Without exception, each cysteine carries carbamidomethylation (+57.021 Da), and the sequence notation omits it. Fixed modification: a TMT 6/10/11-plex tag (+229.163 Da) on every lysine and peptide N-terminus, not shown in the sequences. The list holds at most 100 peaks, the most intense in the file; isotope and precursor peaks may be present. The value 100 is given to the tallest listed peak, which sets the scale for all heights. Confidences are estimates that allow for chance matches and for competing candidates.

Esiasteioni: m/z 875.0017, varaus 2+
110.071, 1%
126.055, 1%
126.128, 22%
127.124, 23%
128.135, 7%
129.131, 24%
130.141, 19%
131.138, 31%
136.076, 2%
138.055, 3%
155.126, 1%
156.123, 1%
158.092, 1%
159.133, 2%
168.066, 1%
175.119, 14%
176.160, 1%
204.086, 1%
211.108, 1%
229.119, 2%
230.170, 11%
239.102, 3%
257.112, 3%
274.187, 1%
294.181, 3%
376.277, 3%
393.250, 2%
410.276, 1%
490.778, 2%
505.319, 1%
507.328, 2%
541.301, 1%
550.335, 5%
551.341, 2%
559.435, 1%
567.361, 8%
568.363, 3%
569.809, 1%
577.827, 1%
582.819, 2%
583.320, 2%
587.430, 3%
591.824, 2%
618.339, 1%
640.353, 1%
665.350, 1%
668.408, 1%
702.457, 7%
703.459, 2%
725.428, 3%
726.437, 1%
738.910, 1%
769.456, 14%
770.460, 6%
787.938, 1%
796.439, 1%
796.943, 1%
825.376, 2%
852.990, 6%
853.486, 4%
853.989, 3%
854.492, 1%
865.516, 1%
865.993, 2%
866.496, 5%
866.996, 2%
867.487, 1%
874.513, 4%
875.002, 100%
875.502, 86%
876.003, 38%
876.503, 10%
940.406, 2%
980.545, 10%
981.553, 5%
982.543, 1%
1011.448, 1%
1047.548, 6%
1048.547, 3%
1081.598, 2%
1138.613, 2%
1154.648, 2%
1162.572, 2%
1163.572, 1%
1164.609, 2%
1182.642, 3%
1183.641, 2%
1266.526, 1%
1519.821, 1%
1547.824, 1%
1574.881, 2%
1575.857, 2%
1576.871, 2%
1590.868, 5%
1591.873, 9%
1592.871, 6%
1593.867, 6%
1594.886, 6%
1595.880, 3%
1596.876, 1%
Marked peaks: 175.119 y1, 274.187 y2, 567.361 y5, 668.408 y6, 769.456 y7, 1047.548 y9, 1162.572 y10, 587.430 b1, 702.457 b2, 865.516 b3, 980.545 b4, 1081.598 b5, 541.301 b5^2, 1182.642 b6, 591.824 b6^2, 640.353 b7^2, 1574.881 b10, 787.938 b10^2, 158.092 y1-NH3, 550.335 y5-NH3, 582.819 b6-H2O^2, 559.435 a1, 1154.648 a6, 865.993 precursor-H2O^2, 866.496 precursor-NH3^2, 875.002 precursor^2, 294.181 internal PPV, 393.250 internal PPVV, 136.076 immonium Y, 230.170 whole tag, 126.128 tag reporter, 127.124 tag reporter, 128.135 tag reporter, 129.131 tag reporter, 130.141 tag reporter, 131.138 tag reporter, 551.341 y5-NH3 isotope, 568.363 y5 isotope, 583.320 b6-H2O^2 isotope, 703.459 b2 isotope, 770.460 y7 isotope, 866.996 precursor-NH3^2 isotope, 875.502 precursor^2 isotope, 876.003 precursor^2 2nd isotope, 876.503 precursor^2 3rd isotope, 981.553 b4 isotope, 1048.547 y9 isotope, 1163.572 y10 isotope, 1183.641 b6 isotope
Candidate peptides:
1) KDYDTTPPVVR (confident)
Elemental formula: C73[13C]8H131N17[15N]2O23; Monoisotopic mass: 1747.9874 Da; Precursor error: +0.8 ppm; Share of listed intensity explained: 81%; Backbone bonds with an ion: 9 of 10

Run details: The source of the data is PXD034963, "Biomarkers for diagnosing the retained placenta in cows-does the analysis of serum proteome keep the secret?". Species sampled: Bos taurus. Experimental condition: material: serum; time: 12-24 h after calving; mixed groups: retained placenta and physiologic puerperium samples plus pooled internal standard. Enzyme: trypsin. Note that the instrument was Q Exactive.